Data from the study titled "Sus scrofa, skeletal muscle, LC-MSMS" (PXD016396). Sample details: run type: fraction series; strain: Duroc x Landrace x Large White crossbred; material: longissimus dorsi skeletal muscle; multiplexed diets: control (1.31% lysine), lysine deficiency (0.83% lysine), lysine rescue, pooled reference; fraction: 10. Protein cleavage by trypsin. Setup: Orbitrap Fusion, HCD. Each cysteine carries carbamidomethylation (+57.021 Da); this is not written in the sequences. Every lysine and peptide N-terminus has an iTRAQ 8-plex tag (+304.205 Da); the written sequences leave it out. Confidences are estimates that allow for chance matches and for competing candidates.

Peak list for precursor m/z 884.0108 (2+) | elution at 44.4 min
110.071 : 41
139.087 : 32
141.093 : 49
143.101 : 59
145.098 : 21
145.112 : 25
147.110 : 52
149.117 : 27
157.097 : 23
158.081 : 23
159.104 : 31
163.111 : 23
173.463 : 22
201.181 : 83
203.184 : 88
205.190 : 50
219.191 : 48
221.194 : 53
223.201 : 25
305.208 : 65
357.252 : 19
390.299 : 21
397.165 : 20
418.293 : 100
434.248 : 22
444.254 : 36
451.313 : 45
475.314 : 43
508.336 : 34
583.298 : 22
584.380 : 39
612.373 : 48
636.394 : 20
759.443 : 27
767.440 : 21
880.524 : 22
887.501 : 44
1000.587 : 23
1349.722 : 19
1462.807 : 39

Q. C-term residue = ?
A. Lysine, K.

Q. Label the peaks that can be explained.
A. {"y1 +K": 451.313, "y2 +G": 508.336, "y3 +Q": 636.394, "y4 +M": 767.440, "y5 +L": 880.524, "y9": 1349.722, "b1 +I": 418.293, "b2 +G": 475.314, "b3 +H": 612.373, "b4 +F": 759.443, "b5 +Q": 887.501, "b5++": 444.254, "b6 +L": 1000.587, "a1": 390.299, "a3": 584.380, "Imm-H": 110.071}

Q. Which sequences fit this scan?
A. IGHFQLMQGK (99%)

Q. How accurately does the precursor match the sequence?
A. The theoretical m/z is 884.0134, which gives an error of -3.0 ppm.

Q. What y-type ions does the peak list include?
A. y1, y2, y3, y4, y5 and y9.

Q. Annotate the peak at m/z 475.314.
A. Ion b2 is the peak at m/z 475.314: the first 2 residues (IG), charge 1+.

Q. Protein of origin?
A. Isovaleryl-CoA dehydrogenase, mitochondrial (KNSTRN, A0A8D1RIZ9), residues 461 to 470 (not unique: other genes encoding it, 6).